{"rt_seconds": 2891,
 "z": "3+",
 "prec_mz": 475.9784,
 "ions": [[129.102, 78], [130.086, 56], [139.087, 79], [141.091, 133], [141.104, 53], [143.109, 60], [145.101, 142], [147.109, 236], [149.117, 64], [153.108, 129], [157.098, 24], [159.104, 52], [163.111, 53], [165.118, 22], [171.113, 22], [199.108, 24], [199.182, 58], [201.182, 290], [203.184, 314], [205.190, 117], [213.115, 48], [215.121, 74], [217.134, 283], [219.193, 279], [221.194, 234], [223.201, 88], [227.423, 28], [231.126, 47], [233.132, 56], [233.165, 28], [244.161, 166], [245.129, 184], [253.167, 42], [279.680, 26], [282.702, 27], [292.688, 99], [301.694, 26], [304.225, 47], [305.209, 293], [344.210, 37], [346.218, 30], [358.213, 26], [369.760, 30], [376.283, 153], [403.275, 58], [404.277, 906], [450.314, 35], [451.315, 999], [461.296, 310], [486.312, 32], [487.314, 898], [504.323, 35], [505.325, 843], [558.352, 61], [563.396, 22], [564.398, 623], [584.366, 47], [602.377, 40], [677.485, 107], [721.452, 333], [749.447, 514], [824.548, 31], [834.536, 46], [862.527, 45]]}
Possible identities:
* [iTRAQ8plex]-VTPFILK[iTRAQ8plex], probability 99%
PTMs: an iTRAQ 8-plex tag on the N-terminus and an iTRAQ 8-plex tag on K7
Elemental formula: C55[13C]14H116N14[15N]2O15
Calculated monoisotopic mass: 1424.9216 Da
Intensity explained: 62%
From protein: Translocase of outer mitochondrial membrane 5 (TOMM5, A0A452FNQ7)
Residues: 40-46
Organism: Capra hircus
Measured neutral mass: 1424.913 Da
Labelled peaks:
451.315 y_1
564.398 y_2
282.702 y_2²⁺
677.485 y_3
824.548 y_4
404.277 b_1
505.325 b_2
602.377 b_3
749.447 b_4
862.527 b_5
487.314 b_2-H2O
584.366 b_3-H2O
376.283 a_1
721.452 a_4
834.536 a_5
171.113 TP-CO internal
199.108 TP internal
217.134 PF-CO internal
245.129 PF internal
305.209 whole tag

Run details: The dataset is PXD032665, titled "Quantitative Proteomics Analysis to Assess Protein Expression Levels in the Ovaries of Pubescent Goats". The sample under study is from Capra hircus. Sample conditions: strain: Anhui white goat; material: ovary; itraq mix: prepubertal and pubertal ovaries. Proteolysis: trypsin. Instrument: Q Exactive HF.